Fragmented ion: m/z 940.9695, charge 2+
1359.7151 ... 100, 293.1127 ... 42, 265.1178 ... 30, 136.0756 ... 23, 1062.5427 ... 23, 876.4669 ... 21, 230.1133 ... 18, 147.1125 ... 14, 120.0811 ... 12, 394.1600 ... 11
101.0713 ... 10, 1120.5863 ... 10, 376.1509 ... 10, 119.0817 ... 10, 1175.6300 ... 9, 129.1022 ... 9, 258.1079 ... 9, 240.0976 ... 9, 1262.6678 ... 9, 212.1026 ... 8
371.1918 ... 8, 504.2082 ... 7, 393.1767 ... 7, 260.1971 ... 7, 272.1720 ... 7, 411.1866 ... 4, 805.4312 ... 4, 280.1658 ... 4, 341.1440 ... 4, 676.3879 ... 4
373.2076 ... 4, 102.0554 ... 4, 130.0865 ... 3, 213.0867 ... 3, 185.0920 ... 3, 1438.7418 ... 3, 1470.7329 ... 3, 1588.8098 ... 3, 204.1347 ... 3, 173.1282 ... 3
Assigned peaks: 147.1125 (y1) | 260.1971 (y2) | 676.3879 (y6) | 805.4312 (y7) | 876.4669 (y8) | 1062.5427 (y9) | 1175.6300 (y10) | 1262.6678 (y11) | 1359.7151 (y12) | 1588.8098 (y14) | 293.1127 (b2) | 394.1600 (b3) | 129.1022 (y1-18) | 130.0865 (y1-17) | 376.1509 (b3-18) | 504.2082 (b4-18) | 265.1178 (a2) | 185.0920 (int. PS) | 212.1026 (int. TQ-18) | 230.1133 (int. TQ) | 101.0713 (immonium Q) | 102.0554 (immonium E) | 136.0756 (immonium Y)
Sequence: YETQPSLWAESESLLK [99%]
PTMs: none | Chemical formula: C85H129N19O29 | Calculated mass: 1879.9204 Da | Precursor error: +2.2 ppm | Bond coverage: 11 of 15 | From protein: Alpha-1B-glycoprotein (A1BG, P04217) | Location: 25-40 | Species: Homo sapiens | Measured neutral mass: 1879.924 Da | Order not fixed by the main ion series: Y1-E2, S11-L14

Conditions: The sample material stems from Homo sapiens. Conditions of this sample: extract: depleted plasma, basic reversed-phase peptide fraction; fraction: 8. Fragmentation was carried out by HCD.